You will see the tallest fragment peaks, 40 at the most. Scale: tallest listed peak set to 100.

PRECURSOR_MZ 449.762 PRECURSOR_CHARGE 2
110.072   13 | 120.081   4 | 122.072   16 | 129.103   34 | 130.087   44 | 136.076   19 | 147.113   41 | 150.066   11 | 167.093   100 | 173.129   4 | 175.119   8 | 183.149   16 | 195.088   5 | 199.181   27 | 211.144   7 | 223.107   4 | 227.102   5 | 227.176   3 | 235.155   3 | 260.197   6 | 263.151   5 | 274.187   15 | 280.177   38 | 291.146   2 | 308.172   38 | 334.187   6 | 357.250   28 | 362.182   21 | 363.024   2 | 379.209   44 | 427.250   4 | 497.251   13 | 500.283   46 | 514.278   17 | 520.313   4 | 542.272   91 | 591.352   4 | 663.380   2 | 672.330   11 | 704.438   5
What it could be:
* [+57.0215]-HLAYPIK | 0.80
* H[+57.0215]LAYPIK | 0.10
Labelled peaks (best match): imm(H) = 110.07, y1-H2O = 129.10, y1-NH3 = 130.09, imm(Y) = 136.08, y1 = 147.11, a1 = 167.09, PI-CO internal = 183.15, b1 = 195.09, PI internal = 211.14, y2 = 260.20, a2 = 280.18, b2 = 308.17, y3 = 357.25, b3 = 379.21, a4 = 514.28, y4 = 520.31, b4 = 542.27, y5 = 591.35, y6 = 704.44

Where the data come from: Source organism: Methylomonas sp. The study asks why a single-point mutation (L219M) in alanyl-tRNA synthetase raises lactate tolerance in the methanotroph Methylomonas sp. DH-1. Whole-cell proteomes of strains carrying wild-type AlaRS or AlaRS L219M were compared under normal growth and lactate stress. Sample details: strain: DH-1; material: cells; medium: nitrate mineral salts medium with 20% methane. Protease: trypsin. Tandem mass spectra were obtained on Q Exactive Plus by means of HCD fragmentation.